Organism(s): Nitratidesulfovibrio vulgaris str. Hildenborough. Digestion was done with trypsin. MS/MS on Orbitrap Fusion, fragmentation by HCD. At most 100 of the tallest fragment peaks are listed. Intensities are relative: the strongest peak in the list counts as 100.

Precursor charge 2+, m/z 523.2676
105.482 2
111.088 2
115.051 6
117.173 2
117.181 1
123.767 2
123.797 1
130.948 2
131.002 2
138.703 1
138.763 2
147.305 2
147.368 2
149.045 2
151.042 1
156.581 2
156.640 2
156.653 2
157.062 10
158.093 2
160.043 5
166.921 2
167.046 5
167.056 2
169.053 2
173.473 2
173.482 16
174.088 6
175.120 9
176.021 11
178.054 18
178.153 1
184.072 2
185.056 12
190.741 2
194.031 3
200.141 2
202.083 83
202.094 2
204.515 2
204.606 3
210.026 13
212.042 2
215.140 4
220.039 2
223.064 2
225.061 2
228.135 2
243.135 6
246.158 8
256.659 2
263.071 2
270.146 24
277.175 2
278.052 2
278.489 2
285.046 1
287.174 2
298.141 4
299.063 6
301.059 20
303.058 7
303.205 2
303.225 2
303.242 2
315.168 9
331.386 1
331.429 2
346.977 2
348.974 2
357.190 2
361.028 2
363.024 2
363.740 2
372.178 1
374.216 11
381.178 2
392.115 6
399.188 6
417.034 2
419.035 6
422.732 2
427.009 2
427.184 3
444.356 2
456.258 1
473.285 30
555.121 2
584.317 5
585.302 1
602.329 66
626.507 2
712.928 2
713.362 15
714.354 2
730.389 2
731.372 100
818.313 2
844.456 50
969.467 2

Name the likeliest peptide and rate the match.
SNIEEVQAR
Estimated confidence: secure, 99%

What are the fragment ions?
y1-NH3+ 158.093 | a2+ 174.088 | y1+ 175.120 | b2-H2O+ 184.072 | b2-NH3+ 185.056 | internal NI-CO 200.141 | b2+ 202.083 | internal IE-CO 215.140 | internal NI 228.135 | internal IE 243.135 | y2+ 246.158 | a3+ 287.174 | b3-NH3+ 298.141 | b3+ 315.168 | y3-NH3+ 357.190 | internal IEE 372.178 | y3+ 374.216 | y7++ 422.732 | b4-NH3+ 427.184 | y4-NH3+ 456.258 | y4+ 473.285 | y5-H2O+ 584.317 | y5-NH3+ 585.302 | y5+ 602.329 | y6-H2O+ 713.362 | y6+ 731.372 | y7+ 844.456

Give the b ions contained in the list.
b2 and b3.

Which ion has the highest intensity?
The annotation at m/z 731.372 is y6+, which stands for the last 6 residues (EEVQAR), charge 1+.

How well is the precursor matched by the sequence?
The computed m/z is 523.2673; the error is therefore +0.6 ppm.

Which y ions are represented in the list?
y1, y2, y3, y4, y5, y6 and y7.